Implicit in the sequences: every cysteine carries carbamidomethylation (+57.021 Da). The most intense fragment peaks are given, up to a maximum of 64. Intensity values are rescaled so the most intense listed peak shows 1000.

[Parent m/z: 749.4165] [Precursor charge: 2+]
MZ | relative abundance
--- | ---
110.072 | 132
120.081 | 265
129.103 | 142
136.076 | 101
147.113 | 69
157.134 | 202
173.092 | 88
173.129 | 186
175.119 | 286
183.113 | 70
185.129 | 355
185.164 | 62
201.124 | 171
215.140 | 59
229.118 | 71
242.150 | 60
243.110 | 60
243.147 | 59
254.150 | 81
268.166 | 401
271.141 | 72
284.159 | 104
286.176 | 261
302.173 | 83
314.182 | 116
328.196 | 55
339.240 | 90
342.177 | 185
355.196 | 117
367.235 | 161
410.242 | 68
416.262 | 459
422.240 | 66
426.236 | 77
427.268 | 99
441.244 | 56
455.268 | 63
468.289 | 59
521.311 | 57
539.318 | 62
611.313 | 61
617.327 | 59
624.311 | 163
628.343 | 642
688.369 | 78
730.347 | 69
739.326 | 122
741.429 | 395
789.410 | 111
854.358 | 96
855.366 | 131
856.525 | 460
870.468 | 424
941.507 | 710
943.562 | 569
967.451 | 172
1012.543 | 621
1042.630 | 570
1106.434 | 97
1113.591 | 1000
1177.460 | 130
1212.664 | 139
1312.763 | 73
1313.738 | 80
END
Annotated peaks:
  175.119 y1
  416.262 y4
  628.343 y6
  741.429 y7
  870.468 y8
  941.507 y9
  1012.543 y10
  1113.591 y11
  1212.664 y12
  185.129 b2
  286.176 b3
  611.313 y6-NH3
  268.166 b3-H2O
  367.235 b4-H2O
  539.318 b6-H2O
  157.134 a2
  173.092 int AT
  173.129 int TV-CO
  183.113 int TV-H2O
  201.124 int TV
  242.150 int GAL
  284.159 int TVT-H2O
  302.173 int TVT
Likeliest peptide: LATVTAAELPDGALR (0.99)
Modified residues: none; Theoretical neutral mass: 1496.8199 Da; Share of listed intensity explained: 57%; Bonds covered: 10 of 14; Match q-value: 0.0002; Species: Streptomyces rimosus; Order taken from the database: L1-A2, P10-D11, G12-L14

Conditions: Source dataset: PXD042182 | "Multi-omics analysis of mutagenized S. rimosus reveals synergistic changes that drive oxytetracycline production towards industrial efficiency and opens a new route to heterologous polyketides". Derived from Streptomyces rimosus subsp. rimosus. The sample: material: cells. The proteins had been digested by trypsin. Note that the instrument was Q Exactive HF. Processing: isotope clusters collapsed and converted to charge 1; other peaks left as measured.